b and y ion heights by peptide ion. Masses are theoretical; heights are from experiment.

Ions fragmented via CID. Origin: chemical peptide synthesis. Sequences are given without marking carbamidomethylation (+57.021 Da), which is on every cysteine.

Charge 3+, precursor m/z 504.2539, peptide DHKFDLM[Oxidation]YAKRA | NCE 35
<peaks>
191.098/1 = b(3)++
223.148/1 = y(4)++
246.156/4 = y(2)
253.093/44 = b(2)
304.679/9 = y(5)++
322.145/1 = b(5)++
374.251/9 = y(3)
378.197/12 = y(6)++
378.687/12 = b(6)++
381.188/7 = b(3)
434.739/85 = y(7)++
445.288/93 = y(4)
452.205/7 = b(7)++
528.257/6 = b(4)
533.737/11 = b(8)++
569.255/3 = b(9)++
608.352/24 = y(5)
629.834/100 = y(10)++
633.303/1 = b(10)++
643.283/19 = b(5)
698.364/1 = y(11)++
711.353/1 = b(11)++
755.387/3 = y(6)
756.367/4 = b(6)
868.471/2 = y(7)
903.403/1 = b(7)
983.498/1 = y(8)
1130.566/1 = y(9)
1137.503/1 = b(9)
</peaks>

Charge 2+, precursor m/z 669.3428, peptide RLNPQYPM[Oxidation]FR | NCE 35
<peaks>
270.192/4 = b(2)
305.177/9 = b(5)++
322.187/13 = y(2)
365.173/1 = y(5)++
384.235/29 = b(3)
386.709/2 = b(6)++
429.202/1 = y(6)++
435.235/3 = b(7)++
469.223/1 = y(3)
477.729/8 = y(7)++
481.288/2 = b(4)
508.753/3 = b(8)++
566.276/9 = y(4)
582.287/3 = b(9)++
591.292/1 = y(9)++
609.347/27 = b(5)
729.339/6 = y(5)
772.410/100 = b(6)
857.397/1 = y(6)
869.463/2 = b(7)
954.450/16 = y(7)
1016.498/8 = b(8)
1068.493/5 = y(8)
1163.567/12 = b(9)
1181.577/12 = y(9)
</peaks>

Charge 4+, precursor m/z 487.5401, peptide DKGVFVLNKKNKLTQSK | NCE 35
<peaks>
147.113/1 = y(1)
232.129/1 = y(4)++
234.145/1 = y(2)
235.482/1 = y(6)+++
244.129/3 = b(2)
273.496/1 = y(7)+++
274.147/1 = b(5)++
288.671/1 = y(5)++
301.151/1 = b(3)
316.194/1 = y(8)+++
323.682/1 = b(6)++
352.719/1 = y(6)++
358.893/1 = y(9)+++
362.203/1 = y(3)
377.229/1 = b(10)+++
380.224/1 = b(7)++
396.907/2 = y(10)+++
400.219/3 = b(4)
409.740/3 = y(7)++
415.243/1 = b(11)+++
434.602/11 = y(11)+++
437.245/1 = b(8)++
457.942/12 = b(12)+++
463.251/11 = y(4)
467.624/5 = y(12)+++
473.788/6 = y(8)++
495.636/2 = b(13)+++
516.647/18 = y(13)+++
529.319/3 = b(14)+++
537.835/5 = y(9)++
547.287/8 = b(5)
549.670/5 = y(14)+++
565.340/6 = b(10)++
568.677/100 = y(15)+++
572.005/3 = b(15)+++
576.335/10 = y(5)
594.857/17 = y(10)++
601.016/10 = b(16)+++
611.375/3 = y(16)+++
622.362/1 = b(11)++
646.356/9 = b(6)
651.399/17 = y(11)++
686.409/2 = b(12)++
700.933/10 = y(12)++
704.430/1 = y(6)
759.440/1 = b(7)
774.467/10 = y(13)++
793.475/1 = b(14)++
818.473/2 = y(7)
852.512/1 = y(15)++
857.504/1 = b(15)++
873.483/1 = b(8)
916.559/1 = y(16)++
946.568/1 = y(8)
1001.578/1 = b(9)
1129.673/1 = b(10)
1188.706/1 = y(10)
</peaks>

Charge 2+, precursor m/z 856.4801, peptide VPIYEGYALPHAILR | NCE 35
<peaks>
288.203/2 = y(2)
310.213/1 = b(3)
401.287/3 = y(3)
410.264/1 = y(7)++
472.324/3 = y(4)
473.276/4 = b(4)
527.314/1 = y(9)++
555.825/2 = y(10)++
602.318/8 = b(5)
609.383/3 = y(5)
620.346/1 = y(11)++
620.822/1 = b(11)++
656.340/1 = b(12)++
659.340/3 = b(6)
701.878/15 = y(12)++
706.436/100 = y(6)
712.882/1 = b(13)++
758.420/6 = y(13)++
769.424/1 = b(14)++
806.946/19 = y(14)++
819.520/32 = y(7)
822.403/8 = b(7)
890.557/36 = y(8)
893.440/12 = b(8)
1006.524/22 = b(9)
1053.620/15 = y(9)
1103.577/1 = b(10)
1110.642/45 = y(10)
1239.684/21 = y(11)
1240.636/10 = b(11)
1311.673/4 = b(12)
1402.748/15 = y(12)
1424.757/4 = b(13)
1515.832/5 = y(13)
1537.841/4 = b(14)
1612.885/1 = y(14)
</peaks>

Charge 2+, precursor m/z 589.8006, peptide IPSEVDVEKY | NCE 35
<peaks>
182.081/3 = y(1)
211.144/3 = b(2)
298.176/1 = b(3)
310.176/6 = y(2)
327.161/1 = y(5)++
376.695/1 = y(6)++
427.219/2 = b(4)
439.219/3 = y(3)
441.216/1 = y(7)++
484.732/1 = y(8)++
499.264/9 = b(9)++
526.287/2 = b(5)
533.259/100 = y(9)++
538.287/7 = y(4)
641.314/7 = b(6)
653.314/6 = y(5)
740.383/4 = b(7)
752.383/7 = y(6)
869.425/16 = b(8)
881.425/3 = y(7)
968.457/17 = y(8)
997.520/9 = b(9)
1065.510/9 = y(9)
</peaks>

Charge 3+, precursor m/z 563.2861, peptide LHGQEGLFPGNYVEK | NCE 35
<peaks>
251.150/1 = b(2)
276.155/1 = y(2)
283.140/1 = b(5)++
308.172/1 = b(3)
311.651/1 = b(6)++
355.179/1 = y(6)++
368.193/7 = b(7)++
375.224/1 = y(3)
403.706/100 = y(7)++
436.230/2 = b(4)
441.727/97 = b(8)++
477.240/55 = y(8)++
490.253/5 = b(9)++
518.764/1 = b(10)++
533.782/2 = y(9)++
538.287/1 = y(4)
562.293/1 = y(10)++
565.273/1 = b(5)
575.786/1 = b(11)++
622.294/3 = b(6)
626.814/1 = y(11)++
652.330/2 = y(5)
657.317/2 = b(12)++
706.852/2 = b(13)++
709.352/5 = y(6)
719.354/1 = y(13)++
735.378/31 = b(7)
771.373/5 = b(14)++
787.884/1 = y(14)++
806.404/97 = y(7)
882.447/48 = b(8)
953.473/6 = y(8)
979.500/1 = b(9)
1036.521/1 = b(10)
1066.557/1 = y(9)
1123.578/1 = y(10)
</peaks>

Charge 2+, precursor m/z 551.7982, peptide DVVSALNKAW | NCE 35
<peaks>
205.097/34 = y(1)
215.103/8 = b(2)
276.134/7 = y(2)
314.171/9 = b(3)
316.182/1 = y(5)++
395.216/1 = y(7)++
401.203/4 = b(4)
404.229/4 = y(3)
414.235/3 = b(8)++
444.751/22 = y(8)++
449.753/8 = b(9)++
472.240/5 = b(5)
494.285/1 = y(9)++
518.272/15 = y(4)
585.324/10 = b(6)
631.356/22 = y(5)
699.367/3 = b(7)
702.393/7 = y(6)
789.425/22 = y(7)
827.462/10 = b(8)
888.494/8 = y(8)
898.499/100 = b(9)
987.562/1 = y(9)
</peaks>

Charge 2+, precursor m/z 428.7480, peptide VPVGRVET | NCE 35
<peaks>
120.066/1 = y(1)
197.128/8 = b(2)
249.108/1 = y(2)
255.163/1 = b(5)++
296.197/2 = b(3)
304.698/1 = b(6)++
330.687/5 = y(6)++
348.177/2 = y(3)
353.218/1 = b(4)
369.219/8 = b(7)++
379.214/100 = y(7)++
504.278/1 = y(4)
509.319/1 = b(5)
561.299/14 = y(5)
608.388/1 = b(6)
660.367/23 = y(6)
737.430/3 = b(7)
757.420/7 = y(7)
</peaks>

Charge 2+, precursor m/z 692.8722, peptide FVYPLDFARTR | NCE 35
<peaks>
247.144/10 = b(2)
276.167/4 = y(2)
325.690/41 = y(5)++
383.204/4 = y(6)++
410.207/5 = b(3)
432.268/5 = y(3)
488.272/51 = y(8)++
503.305/4 = y(4)
507.260/3 = b(4)
555.293/2 = b(9)++
569.804/59 = y(9)++
619.338/12 = y(10)++
620.344/7 = b(5)
650.373/100 = y(5)
735.371/12 = b(6)
765.400/6 = y(6)
878.484/2 = y(7)
882.440/1 = b(7)
953.477/1 = b(8)
975.537/19 = y(8)
1109.578/2 = b(9)
1138.600/3 = y(9)
1210.625/6 = b(10)
1237.669/1 = y(10)
</peaks>